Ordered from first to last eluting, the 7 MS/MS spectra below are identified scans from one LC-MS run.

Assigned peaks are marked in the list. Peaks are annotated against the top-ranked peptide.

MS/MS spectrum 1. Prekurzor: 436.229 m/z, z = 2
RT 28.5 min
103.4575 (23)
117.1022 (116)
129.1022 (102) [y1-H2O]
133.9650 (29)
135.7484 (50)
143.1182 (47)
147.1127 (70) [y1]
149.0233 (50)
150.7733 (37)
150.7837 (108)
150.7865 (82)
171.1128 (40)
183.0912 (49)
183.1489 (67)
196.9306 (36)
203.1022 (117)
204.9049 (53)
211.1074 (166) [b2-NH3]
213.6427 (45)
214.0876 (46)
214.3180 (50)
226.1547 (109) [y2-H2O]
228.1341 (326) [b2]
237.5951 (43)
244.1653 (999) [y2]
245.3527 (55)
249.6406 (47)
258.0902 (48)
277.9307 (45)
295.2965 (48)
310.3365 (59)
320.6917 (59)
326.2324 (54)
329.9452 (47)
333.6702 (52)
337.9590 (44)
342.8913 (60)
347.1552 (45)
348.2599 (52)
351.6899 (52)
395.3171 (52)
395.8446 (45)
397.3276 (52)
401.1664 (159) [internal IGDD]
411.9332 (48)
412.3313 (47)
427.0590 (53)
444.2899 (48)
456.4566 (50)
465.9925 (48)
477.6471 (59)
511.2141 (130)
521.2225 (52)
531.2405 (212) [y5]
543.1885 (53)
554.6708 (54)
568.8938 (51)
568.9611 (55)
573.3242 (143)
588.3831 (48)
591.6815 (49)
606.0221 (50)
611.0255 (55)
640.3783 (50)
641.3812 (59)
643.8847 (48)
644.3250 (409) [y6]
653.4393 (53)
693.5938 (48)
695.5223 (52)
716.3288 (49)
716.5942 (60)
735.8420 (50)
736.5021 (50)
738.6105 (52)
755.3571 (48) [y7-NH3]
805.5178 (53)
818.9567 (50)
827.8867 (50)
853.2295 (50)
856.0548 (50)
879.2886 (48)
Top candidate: VQIGDDPK - very high
Formula: C37H62N10O14
Protein: Elongation factor 3 (CHLRE_04g222700v5, A8ISZ1)
Residues: 809-816
Species: Chlamydomonas reinhardtii
Measured neutral mass: 870.443 Da

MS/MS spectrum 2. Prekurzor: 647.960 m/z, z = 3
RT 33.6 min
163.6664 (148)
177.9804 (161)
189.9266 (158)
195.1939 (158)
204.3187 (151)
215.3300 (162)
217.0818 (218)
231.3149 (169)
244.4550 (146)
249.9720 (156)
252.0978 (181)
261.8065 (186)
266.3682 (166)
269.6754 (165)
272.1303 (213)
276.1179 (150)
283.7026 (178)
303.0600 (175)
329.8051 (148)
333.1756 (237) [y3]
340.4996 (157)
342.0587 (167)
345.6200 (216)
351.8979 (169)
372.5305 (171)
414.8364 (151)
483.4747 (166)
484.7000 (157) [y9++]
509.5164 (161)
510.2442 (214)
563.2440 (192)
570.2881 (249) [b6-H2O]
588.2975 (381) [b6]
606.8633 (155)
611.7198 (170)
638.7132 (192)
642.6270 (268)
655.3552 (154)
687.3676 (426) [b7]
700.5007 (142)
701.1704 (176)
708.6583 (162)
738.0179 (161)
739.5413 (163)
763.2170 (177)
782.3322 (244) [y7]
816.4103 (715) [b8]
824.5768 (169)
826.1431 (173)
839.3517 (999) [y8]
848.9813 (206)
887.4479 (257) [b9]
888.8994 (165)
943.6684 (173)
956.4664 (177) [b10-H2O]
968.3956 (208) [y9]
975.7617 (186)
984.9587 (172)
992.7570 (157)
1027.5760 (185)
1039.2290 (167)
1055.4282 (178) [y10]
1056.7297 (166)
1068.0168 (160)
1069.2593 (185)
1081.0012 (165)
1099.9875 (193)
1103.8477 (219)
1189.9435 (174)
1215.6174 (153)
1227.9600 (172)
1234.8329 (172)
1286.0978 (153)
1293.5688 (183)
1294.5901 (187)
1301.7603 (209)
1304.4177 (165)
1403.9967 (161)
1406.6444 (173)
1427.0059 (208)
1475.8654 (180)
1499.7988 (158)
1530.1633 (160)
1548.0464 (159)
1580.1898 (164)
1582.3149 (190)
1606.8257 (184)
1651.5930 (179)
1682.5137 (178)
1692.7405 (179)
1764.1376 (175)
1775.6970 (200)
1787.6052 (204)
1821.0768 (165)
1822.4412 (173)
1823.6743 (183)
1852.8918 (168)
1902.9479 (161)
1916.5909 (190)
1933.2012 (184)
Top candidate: KSEATAVEASEGGDNYDAK - high
Formula: C79H124N22O35
Protein: H/ACA ribonucleoprotein complex subunit 2 (CHLRE_16g690500v5, A8JB67)
Residues: 6-24
Species: Chlamydomonas reinhardtii
Measured neutral mass: 1940.858 Da

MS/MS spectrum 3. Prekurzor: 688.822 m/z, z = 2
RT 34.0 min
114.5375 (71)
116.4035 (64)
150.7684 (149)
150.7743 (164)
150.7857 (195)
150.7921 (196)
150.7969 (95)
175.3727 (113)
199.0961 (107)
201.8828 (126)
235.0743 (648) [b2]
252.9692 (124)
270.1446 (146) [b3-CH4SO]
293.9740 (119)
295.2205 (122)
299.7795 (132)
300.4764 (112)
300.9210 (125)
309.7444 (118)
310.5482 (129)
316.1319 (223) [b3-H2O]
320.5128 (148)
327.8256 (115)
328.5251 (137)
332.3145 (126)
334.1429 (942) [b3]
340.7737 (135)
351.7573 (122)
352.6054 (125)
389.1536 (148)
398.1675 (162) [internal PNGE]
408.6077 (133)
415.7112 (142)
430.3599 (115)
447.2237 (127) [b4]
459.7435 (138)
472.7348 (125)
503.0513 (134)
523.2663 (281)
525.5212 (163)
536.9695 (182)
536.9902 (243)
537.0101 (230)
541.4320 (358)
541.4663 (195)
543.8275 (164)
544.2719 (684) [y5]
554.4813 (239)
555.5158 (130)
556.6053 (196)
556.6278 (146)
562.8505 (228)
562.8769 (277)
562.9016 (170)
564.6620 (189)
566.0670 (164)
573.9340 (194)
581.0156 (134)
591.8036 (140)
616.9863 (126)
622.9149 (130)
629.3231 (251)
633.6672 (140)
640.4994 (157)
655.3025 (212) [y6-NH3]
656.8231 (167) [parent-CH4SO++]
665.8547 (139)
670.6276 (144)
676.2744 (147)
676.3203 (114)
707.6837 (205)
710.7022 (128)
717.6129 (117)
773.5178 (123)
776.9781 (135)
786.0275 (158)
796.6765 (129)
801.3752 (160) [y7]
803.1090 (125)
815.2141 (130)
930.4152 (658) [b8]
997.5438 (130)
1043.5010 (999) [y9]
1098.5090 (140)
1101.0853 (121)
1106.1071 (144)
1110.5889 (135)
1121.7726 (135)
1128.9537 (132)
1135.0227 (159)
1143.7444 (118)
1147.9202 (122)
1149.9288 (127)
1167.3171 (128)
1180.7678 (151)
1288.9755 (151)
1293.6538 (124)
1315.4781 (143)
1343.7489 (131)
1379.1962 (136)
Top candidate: M[Oxidation]SVIEEQPNGEK - very high
Formula: C56H93N15O23S
Measured neutral mass: 1375.629 Da

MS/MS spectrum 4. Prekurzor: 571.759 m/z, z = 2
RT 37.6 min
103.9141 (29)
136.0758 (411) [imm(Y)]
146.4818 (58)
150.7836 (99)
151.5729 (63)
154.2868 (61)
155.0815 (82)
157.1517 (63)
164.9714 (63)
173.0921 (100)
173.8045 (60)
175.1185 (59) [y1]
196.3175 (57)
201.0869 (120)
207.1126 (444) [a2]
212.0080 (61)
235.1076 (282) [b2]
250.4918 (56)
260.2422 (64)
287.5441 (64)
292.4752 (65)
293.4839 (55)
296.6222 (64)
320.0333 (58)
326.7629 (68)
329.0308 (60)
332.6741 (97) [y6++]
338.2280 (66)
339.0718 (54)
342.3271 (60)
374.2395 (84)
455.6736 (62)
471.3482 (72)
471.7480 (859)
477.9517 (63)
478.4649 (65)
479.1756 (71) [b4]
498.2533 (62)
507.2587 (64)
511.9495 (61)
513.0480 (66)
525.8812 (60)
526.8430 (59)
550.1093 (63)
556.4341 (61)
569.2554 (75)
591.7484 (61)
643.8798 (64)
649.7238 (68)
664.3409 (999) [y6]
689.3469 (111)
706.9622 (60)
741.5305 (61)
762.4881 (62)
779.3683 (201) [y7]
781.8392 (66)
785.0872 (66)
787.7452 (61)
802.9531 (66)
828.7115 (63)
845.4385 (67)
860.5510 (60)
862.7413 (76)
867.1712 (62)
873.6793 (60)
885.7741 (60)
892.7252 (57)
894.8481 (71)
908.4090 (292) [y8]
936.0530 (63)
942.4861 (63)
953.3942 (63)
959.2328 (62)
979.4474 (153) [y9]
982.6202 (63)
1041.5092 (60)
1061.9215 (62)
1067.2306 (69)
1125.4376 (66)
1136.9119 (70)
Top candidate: YAEDPYTGAR - very high
Formula: C50H71N13O18
Protein: Coatomer subunit alpha (CHLRE_13g565850v5, A0A2K3CZA0)
Residues: 1202-1211
Species: Chlamydomonas reinhardtii
Measured neutral mass: 1141.503 Da

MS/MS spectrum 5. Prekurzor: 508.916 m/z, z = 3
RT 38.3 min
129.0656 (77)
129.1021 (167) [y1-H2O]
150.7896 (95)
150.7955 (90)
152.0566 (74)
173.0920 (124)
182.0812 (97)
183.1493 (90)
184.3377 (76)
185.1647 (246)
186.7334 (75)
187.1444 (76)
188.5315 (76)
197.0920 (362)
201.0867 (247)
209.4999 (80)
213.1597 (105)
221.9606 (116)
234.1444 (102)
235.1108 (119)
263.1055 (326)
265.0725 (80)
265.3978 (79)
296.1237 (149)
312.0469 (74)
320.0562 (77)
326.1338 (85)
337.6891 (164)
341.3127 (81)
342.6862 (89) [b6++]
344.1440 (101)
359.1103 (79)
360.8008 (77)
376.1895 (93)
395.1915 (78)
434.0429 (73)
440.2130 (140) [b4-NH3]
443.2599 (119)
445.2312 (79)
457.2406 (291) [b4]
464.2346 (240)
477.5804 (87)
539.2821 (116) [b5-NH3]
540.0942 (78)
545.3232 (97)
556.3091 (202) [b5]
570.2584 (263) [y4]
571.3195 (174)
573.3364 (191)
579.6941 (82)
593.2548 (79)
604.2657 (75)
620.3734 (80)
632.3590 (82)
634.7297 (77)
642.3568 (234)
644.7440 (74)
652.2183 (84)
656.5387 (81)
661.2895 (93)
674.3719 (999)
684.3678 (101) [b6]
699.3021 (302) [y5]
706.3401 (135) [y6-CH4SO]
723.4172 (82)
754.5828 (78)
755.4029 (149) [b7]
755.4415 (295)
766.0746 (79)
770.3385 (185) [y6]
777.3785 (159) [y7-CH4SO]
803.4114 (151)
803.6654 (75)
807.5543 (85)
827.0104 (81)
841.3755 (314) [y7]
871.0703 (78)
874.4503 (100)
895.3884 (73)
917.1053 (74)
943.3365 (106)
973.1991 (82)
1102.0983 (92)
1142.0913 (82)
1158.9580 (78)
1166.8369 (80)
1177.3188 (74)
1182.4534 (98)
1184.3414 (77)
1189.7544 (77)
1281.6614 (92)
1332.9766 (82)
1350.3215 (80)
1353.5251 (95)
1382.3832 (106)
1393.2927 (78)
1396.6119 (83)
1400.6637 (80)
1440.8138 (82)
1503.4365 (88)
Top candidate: KAEQVQAAEFM[Oxidation]EK - very high
Formula: C65H105N17O23S
Protein: Uncharacterized protein (CHLRE_13g579550v5, A8HTQ3)
Residues: 221-233
Species: Chlamydomonas reinhardtii
Measured neutral mass: 1523.726 Da

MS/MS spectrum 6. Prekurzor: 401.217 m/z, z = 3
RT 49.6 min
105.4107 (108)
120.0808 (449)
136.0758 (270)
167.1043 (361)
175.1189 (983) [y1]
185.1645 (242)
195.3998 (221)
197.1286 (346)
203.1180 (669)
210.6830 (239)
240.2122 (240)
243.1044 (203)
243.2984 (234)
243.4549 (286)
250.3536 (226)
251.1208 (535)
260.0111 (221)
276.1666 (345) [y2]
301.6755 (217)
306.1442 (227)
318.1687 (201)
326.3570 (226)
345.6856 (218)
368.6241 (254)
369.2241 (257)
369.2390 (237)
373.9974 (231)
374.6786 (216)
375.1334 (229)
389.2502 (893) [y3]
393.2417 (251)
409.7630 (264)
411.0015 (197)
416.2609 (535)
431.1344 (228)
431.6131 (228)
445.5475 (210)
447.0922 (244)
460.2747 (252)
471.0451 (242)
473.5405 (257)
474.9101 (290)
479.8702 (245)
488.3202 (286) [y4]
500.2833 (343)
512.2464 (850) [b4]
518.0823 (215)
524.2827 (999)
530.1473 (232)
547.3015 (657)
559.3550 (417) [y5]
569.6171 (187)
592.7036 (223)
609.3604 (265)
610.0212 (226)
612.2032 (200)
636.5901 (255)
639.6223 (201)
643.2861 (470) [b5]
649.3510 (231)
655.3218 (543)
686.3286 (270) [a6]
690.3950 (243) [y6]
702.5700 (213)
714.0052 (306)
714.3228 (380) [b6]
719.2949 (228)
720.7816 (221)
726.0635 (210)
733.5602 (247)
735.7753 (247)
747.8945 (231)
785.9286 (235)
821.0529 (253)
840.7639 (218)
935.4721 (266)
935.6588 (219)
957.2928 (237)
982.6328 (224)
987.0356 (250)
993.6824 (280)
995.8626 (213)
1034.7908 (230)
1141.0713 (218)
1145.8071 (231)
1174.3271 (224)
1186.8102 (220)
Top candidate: RPEEMAVLTR - very high
Formula: C50H88N16O16S
Protein: Uncharacterized protein (CHLRE_04g218100v5, A8ISN1)
Residues: 94-103
Species: Chlamydomonas reinhardtii
Measured neutral mass: 1200.629 Da

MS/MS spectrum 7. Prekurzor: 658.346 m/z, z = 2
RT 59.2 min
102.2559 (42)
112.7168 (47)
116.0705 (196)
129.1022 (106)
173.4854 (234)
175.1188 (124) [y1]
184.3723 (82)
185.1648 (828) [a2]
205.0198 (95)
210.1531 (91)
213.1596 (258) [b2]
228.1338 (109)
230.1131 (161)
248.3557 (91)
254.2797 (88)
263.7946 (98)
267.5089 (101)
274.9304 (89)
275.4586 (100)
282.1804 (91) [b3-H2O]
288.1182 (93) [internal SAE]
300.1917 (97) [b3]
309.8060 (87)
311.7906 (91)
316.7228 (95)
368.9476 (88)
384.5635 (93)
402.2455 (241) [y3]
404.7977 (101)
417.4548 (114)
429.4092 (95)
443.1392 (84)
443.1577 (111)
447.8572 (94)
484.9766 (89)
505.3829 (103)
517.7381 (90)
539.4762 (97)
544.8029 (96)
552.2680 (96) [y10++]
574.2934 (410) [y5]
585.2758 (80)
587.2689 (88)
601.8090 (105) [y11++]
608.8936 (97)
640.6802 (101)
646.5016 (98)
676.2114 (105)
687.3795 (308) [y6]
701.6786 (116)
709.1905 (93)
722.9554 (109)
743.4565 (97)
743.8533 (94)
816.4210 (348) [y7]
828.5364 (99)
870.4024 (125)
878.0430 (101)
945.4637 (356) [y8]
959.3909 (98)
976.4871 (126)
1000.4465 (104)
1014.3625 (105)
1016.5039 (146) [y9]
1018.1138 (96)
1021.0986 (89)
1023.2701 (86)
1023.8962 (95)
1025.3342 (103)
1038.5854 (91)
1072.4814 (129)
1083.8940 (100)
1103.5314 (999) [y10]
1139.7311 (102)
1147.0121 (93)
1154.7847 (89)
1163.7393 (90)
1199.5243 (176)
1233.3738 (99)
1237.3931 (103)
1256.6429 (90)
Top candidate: LVSAEEIGDVQR - very high
Formula: C55H94N16O21
Protein: Uncharacterized protein (CHLRE_17g705000v5, A8IPQ9)
Residues: 207-218
Species: Chlamydomonas reinhardtii
Measured neutral mass: 1314.677 Da

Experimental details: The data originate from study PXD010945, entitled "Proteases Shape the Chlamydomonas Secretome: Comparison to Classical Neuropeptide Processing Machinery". Derived from Chlamydomonas reinhardtii. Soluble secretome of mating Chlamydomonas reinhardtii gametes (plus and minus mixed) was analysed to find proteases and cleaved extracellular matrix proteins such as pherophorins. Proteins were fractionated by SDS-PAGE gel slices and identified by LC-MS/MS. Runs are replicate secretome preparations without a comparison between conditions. Experimental condition: material: soluble secretome of mating gametes; extract: SDS-PAGE gel slice, tryptic digest. Peptides were generated by digestion with trypsin. Data acquired on Orbitrap Fusion.